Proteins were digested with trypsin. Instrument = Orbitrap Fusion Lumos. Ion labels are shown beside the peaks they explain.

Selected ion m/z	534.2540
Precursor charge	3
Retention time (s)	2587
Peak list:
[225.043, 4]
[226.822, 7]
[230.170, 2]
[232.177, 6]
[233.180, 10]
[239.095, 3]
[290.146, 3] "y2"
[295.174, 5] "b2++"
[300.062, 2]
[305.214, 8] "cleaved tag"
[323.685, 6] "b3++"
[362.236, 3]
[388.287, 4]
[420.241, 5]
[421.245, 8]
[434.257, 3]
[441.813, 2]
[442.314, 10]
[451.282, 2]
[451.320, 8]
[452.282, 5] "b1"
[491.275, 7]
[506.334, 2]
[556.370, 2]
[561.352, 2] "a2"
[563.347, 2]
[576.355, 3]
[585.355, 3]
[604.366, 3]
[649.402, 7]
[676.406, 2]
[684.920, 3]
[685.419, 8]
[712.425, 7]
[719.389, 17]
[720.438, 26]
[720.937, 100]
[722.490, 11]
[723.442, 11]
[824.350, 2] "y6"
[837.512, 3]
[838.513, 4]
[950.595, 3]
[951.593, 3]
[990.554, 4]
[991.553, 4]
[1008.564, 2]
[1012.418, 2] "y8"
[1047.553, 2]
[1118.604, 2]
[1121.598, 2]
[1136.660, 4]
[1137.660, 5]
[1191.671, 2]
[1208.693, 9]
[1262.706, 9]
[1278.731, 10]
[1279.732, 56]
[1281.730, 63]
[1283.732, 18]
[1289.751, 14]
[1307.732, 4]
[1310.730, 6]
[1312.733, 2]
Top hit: [TMTpro]-FHGMYQQDDR
Assignment confidence: 90%
PTMs: a TMTpro tag on the N-terminus
Calculated monoisotopic mass: 1599.7425 Da
Precursor mass error: -1.4 ppm
Explained intensity: 6%
Cleavages seen: 5 of 9